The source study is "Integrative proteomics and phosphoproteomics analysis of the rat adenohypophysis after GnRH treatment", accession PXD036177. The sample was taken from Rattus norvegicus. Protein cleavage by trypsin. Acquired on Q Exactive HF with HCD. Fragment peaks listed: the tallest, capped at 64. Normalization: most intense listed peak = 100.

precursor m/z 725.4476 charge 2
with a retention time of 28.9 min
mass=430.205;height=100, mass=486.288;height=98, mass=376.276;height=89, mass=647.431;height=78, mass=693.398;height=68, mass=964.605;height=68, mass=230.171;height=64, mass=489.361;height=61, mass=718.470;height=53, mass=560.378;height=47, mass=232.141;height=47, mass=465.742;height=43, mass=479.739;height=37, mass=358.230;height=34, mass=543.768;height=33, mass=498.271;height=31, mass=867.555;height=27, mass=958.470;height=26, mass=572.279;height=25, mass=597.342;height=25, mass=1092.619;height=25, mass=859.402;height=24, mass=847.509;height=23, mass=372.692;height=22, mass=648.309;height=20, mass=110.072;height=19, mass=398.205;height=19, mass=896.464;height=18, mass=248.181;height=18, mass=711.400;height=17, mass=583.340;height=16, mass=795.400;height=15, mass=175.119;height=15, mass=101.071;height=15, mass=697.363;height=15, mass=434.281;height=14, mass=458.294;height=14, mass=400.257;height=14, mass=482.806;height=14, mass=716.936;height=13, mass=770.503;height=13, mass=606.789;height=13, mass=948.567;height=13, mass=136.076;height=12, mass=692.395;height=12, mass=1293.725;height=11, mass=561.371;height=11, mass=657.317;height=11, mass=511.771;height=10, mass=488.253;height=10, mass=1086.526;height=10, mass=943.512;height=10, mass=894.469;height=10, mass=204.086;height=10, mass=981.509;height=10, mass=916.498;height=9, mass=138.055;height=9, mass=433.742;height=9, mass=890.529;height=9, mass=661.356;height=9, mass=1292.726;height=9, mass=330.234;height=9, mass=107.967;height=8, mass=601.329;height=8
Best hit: (+229.16)-QQPPPLPSK(+229.16)
How sure: almost certain
Mods: a TMT 6/10/11-plex tag on the N-terminus and a TMT 6/10/11-plex tag on K9; Theoretical neutral mass: 1448.8757 Da; Precursor mass error: +3.4 ppm; Share of listed intensity explained: 30%; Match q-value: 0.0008; Protein's organism: Rattus norvegicus
Labelled peaks:
mass=430.205;height=100 "?", mass=486.288;height=98 "b2", mass=376.276;height=89 "y1", mass=647.431;height=78 "?", mass=693.398;height=68 "?", mass=964.605;height=68 "y7", mass=230.171;height=64 "cleaved tag", mass=489.361;height=61 "?", mass=718.470;height=53 "?", mass=560.378;height=47 "?", mass=232.141;height=47 "?", mass=465.742;height=43 "?", mass=479.739;height=37 "?", mass=358.230;height=34 "b1", mass=543.768;height=33 "?", mass=498.271;height=31 "?", mass=867.555;height=27 "y6", mass=958.470;height=26 "?", mass=572.279;height=25 "?", mass=597.342;height=25 "?", mass=1092.619;height=25 "?", mass=859.402;height=24 "?", mass=847.509;height=23 "?", mass=372.692;height=22 "?", mass=648.309;height=20 "?", mass=110.072;height=19 "?", mass=398.205;height=19 "?", mass=896.464;height=18 "?", mass=248.181;height=18 "?", mass=711.400;height=17 "?", mass=583.340;height=16 "b3", mass=795.400;height=15 "?", mass=175.119;height=15 "?", mass=101.071;height=15 "imm Q", mass=697.363;height=15 "?", mass=434.281;height=14 "y6^2", mass=458.294;height=14 "a2", mass=400.257;height=14 "?", mass=482.806;height=14 "y7^2", mass=716.936;height=13 "p-NH3^2", mass=770.503;height=13 "y5", mass=606.789;height=13 "?", mass=948.567;height=13 "?", mass=136.076;height=12 "?", mass=692.395;height=12 "?", mass=1293.725;height=11 "?", mass=561.371;height=11 "?", mass=657.317;height=11 "?", mass=511.771;height=10 "?", mass=488.253;height=10 "?", mass=1086.526;height=10 "?", mass=943.512;height=10 "?", mass=894.469;height=10 "?", mass=204.086;height=10 "?", mass=981.509;height=10 "?", mass=916.498;height=9 "?", mass=138.055;height=9 "?", mass=433.742;height=9 "?", mass=890.529;height=9 "b6", mass=661.356;height=9 "?", mass=1292.726;height=9 "?", mass=330.234;height=9 "a1", mass=107.967;height=8 "?", mass=601.329;height=8 "?"